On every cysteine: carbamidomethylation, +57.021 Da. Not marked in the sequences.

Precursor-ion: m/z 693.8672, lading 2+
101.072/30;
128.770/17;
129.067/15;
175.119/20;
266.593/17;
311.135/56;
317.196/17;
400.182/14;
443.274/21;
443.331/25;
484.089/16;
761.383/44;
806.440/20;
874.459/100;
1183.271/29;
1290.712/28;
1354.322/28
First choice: EAQAIITVEDAAR
Probability: 0.90
Modified residues: none; Explained intensity: 56%; Measured neutral mass: 1385.720 Da; Residues the ladder does not order: E1-A4, T7-D10
Peak assignments: 175.119 = y1 | 317.196 = y3 | 761.383 = y7 | 874.459 = y8 | 400.182 = b4 | 311.135 = b3-18 | 101.072 = immonium Q

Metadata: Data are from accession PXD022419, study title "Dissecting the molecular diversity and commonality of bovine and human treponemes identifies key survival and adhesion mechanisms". Sample details: material: cell pellet. Enzymatic digestion was performed using trypsin. What were the spectra measured on? Q Exactive.